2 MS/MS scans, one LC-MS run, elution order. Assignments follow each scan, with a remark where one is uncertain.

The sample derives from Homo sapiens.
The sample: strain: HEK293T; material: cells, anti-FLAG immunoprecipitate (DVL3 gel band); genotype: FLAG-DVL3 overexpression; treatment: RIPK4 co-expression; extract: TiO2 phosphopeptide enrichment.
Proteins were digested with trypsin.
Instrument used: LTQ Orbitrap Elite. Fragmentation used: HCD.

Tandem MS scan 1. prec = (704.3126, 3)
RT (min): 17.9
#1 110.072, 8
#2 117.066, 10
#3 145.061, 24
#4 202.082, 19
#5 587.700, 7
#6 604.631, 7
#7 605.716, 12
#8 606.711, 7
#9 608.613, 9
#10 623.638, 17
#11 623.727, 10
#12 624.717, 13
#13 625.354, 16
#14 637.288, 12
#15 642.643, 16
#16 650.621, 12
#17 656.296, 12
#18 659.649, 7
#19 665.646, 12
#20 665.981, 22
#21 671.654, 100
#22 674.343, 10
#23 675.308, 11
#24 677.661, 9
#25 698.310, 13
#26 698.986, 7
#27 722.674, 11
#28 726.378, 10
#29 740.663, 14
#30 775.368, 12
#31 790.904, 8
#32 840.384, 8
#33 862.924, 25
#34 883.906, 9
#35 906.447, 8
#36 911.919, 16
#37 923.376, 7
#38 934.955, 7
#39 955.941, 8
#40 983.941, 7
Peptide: SGGSGSESDHTTRSS[Phospho]LRGPR
Assignment confidence: very low
Runners-up: SGGSGSESDHTTRS[Phospho]SLRGPR (very low); SGGSGSESDHT[Phospho]TRSSLRGPR (very low); SGGSGSESDHTT[Phospho]RSSLRGPR (very low)
Localization is not certain.
Marked peaks (top candidate): 671.654 = precursor-H3PO4+++; 862.924 = y16-H3PO4++; 145.061 = b2+; 202.082 = b3+; 625.354 = y11-H3PO4++; 911.919 = y16++; 698.310 = precursor-H2O+++; 656.296 = y18+++; 775.368 = y13++; 637.288 = y17+++; 675.308 = y19+++; 726.378 = y13-H3PO4++; 117.066 = a2+; 674.343 = y11++; 790.904 = y14-H3PO4++; 110.072 = H immonium; 906.447 = y17-H3PO4++; 983.941 = y18++; 934.955 = y18-H3PO4++

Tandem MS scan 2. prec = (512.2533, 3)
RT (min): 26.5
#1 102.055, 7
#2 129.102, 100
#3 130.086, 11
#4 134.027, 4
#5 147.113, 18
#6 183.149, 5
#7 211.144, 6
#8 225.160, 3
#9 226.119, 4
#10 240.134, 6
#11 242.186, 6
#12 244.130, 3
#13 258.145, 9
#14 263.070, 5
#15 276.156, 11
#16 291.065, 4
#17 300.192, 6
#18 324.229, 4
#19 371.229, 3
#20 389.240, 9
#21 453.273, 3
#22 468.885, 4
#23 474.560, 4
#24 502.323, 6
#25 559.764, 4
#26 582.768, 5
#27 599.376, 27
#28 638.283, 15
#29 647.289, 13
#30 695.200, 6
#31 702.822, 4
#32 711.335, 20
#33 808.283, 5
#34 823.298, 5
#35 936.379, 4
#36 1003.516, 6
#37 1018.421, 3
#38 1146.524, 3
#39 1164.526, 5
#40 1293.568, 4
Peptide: KC[Carbamidomethyl]Y[Phospho]EKFPLELK
Assignment confidence: moderate
Marked peaks: 129.102 = y1-H2O+; 599.376 = y5+; 147.113 = y1+; 638.283 = b9++; 130.086 = y1-NH3+; 389.240 = y3+; 102.055 = E immonium; 300.192 = y5++; 242.186 = y2-H2O+; 502.323 = y4+; 936.379 = b6+; 453.273 = int. PLEL; 371.229 = y3-H2O+